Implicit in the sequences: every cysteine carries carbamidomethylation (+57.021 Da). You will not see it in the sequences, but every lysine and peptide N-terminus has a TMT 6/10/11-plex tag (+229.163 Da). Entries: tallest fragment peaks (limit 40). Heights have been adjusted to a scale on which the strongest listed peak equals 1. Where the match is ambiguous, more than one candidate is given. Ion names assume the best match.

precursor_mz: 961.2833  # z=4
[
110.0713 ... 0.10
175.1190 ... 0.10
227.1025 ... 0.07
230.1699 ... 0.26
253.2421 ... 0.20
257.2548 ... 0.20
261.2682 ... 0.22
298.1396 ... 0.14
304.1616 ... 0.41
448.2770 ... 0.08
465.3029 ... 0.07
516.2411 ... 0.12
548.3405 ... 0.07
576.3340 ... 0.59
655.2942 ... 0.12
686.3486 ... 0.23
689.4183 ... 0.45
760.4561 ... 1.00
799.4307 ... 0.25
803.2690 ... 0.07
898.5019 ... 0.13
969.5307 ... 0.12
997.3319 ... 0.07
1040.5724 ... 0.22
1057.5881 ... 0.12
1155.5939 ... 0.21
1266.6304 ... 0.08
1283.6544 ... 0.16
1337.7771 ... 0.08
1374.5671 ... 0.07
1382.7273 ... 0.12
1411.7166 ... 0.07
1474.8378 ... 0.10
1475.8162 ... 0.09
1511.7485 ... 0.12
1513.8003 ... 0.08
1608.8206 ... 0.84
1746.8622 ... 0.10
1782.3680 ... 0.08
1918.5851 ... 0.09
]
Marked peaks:
175.1190: y1
304.1616: y2
516.2411: y4
686.3486: y6
799.4307: y7
898.5019: y8
969.5307: y9
1040.5724: y10
1155.5939: y11
1283.6544: y12
1382.7273: y13
1608.8206: y15
448.2770: b2
576.3340: b3
689.4183: b4
760.4561: b5
1057.5881: b8
1513.8003: b12
1266.6304: y12-NH3
548.3405: a3
227.1025: int PE
298.1396: int PAE
655.2942: int PAELED
110.0713: imm H
230.1699: cleaved tag
Possible sequences:
1. AFQIAPAELEDVLLKHPEVQDAAVIGIPDER (99%)
PTMs: only the fixed ones | Molecular formula: C168[13C]8H283N41[15N]2O52 | Calculated mass: 3841.1031 Da | Matched intensity: 79% | Cleavages seen: 18 of 30 | Observed mass: 3841.104 Da

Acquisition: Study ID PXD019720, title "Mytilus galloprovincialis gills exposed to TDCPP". This sample is of Mytilus galloprovincialis origin. Recorded for this sample: run type: fraction series; material: gills; mixed conditions: control, solvent control (acetone) and TDCPP 10 µg/L at 7 and 28 days; extract: high pH reversed-phase peptide fraction; fraction: fraction 5. Protein digestion was performed with trypsin. Acquired on LTQ Orbitrap Elite.